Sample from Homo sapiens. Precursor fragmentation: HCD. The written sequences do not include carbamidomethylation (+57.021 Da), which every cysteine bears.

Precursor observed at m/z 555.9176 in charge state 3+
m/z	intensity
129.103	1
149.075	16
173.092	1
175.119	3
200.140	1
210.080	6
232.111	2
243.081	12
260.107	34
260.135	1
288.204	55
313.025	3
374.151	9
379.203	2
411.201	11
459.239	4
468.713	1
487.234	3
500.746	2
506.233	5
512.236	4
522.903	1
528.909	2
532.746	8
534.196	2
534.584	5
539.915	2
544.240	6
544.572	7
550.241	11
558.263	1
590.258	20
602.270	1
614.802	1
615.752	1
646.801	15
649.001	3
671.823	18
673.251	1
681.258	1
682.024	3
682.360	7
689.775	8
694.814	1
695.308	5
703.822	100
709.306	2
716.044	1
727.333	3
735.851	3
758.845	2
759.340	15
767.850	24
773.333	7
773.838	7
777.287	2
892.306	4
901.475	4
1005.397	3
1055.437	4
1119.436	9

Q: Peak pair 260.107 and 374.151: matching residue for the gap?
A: The distance between the peaks is 114.044, which fits the residue mass of asparagine (N), 114.043.

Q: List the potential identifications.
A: {"MQNIDQDM(+15.99)RDDIR": "99%"}

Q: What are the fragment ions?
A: y11++ 703.822, y2 288.204, b2 260.107, y12++ 767.850, y9++ 590.258, y11-CH4SO++ 671.823, y10++ 646.801, y12-NH3++ 759.340, b2-NH3 243.081, p-NH3+++ 550.241, y6++ 411.201, b3 374.151, y8++ 532.746, b11++ 689.775, y11-NH3++ 695.308, p-CH4SO+++ 534.584, y12+++ 512.236, a4 459.239, y12-CH4SO++ 735.851, y1 175.119, b4 487.234, a2 232.111, y12-H2O++ 758.845, internal DM(+15.99)RD 534.196, y6-CH4SO++ 379.203, y8-CH4SO++ 500.746, b11-NH3++ 681.258, y7++ 468.713, y10-CH4SO++ 614.802, y11-H2O++ 694.814